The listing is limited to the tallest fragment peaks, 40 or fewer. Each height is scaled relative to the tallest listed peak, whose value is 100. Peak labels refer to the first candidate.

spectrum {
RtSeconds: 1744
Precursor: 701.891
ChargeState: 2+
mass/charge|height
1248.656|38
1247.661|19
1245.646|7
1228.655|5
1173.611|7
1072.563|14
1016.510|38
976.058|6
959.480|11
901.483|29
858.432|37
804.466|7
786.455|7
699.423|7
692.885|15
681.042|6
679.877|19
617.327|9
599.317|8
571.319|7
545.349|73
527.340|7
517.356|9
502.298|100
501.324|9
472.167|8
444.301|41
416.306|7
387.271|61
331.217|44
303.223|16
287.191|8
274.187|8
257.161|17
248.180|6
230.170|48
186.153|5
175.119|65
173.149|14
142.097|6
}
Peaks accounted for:
175.119	y1
230.170	cleaved tag
257.161	y2-NH3
274.187	y2
303.223	a1
331.217	b1
387.271	y3
416.306	a2
444.301	b2
472.167	int(PGSN[Deamidated]D)
502.298	y4
517.356	a3
527.340	b3-H2O
545.349	b3
599.317	y5-H2O
617.327	y5
692.885	parent-H2O^2+
699.423	b5
786.455	b6
858.432	y8
901.483	b7
959.480	y9
1016.510	b8
1072.563	y10
1228.655	b10
Call: [TMT6plex]-TLTPGSN[Deamidated]DIVR
Chance of being right: 99%
Molecular formula: C57[13C]4H104N15[15N]O21
Backbone bonds with an ion: 9 of 10
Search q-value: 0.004
Observed mass: 1401.767 Da
Residues whose order the peaks leave open: P4-G5

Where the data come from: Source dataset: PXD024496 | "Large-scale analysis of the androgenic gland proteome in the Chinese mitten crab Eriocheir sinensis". Derived from Eriocheir sinensis. Sample details: material: androgenic gland. The proteins had been digested by trypsin. Instrument used: Q Exactive HF. Fragmentation used: HCD.